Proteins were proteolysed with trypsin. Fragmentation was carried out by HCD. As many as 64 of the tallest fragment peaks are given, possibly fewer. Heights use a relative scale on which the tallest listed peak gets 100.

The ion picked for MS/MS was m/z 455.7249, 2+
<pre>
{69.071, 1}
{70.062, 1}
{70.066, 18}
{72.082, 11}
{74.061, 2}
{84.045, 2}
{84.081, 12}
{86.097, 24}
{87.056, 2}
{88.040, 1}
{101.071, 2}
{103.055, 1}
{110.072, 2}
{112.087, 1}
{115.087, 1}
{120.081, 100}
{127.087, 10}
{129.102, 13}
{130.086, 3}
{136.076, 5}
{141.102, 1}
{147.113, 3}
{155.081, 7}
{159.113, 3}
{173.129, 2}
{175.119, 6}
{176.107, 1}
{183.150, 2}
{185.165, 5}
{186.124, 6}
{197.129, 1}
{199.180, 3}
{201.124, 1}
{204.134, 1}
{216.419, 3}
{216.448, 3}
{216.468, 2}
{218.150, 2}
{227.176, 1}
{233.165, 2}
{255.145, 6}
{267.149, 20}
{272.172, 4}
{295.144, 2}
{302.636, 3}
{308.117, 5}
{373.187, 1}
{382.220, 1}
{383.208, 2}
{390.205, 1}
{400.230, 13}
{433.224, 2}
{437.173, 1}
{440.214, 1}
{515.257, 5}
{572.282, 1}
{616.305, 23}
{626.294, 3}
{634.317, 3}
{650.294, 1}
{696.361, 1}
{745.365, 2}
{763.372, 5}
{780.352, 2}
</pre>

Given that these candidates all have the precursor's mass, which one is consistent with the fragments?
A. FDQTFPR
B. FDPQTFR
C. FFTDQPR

Candidate C. Compare the matched b and y ions: 3 for A, 2 for B and 7 for C.

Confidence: confident, 99%
Peaks accounted for: 70.066 (imm(P)), 74.061 (imm(T)), 84.045 (imm(Q-NH3)), 88.040 (imm(D)), 101.071 (imm(Q)), 112.087 (imm(R-NH3)), 120.081 (imm(F)), 175.119 (y(1)+), 255.145 (y(2)-NH3+), 267.149 (a(2)+), 272.172 (y(2)+), 295.144 (b(2)+), 373.187 (y(6)-H2O++), 382.220 (y(3)-H2O+), 383.208 (y(3)-NH3+), 400.230 (y(3)+), 515.257 (y(4)+), 616.305 (y(5)+), 745.365 (y(6)-H2O+), 763.372 (y(6)+)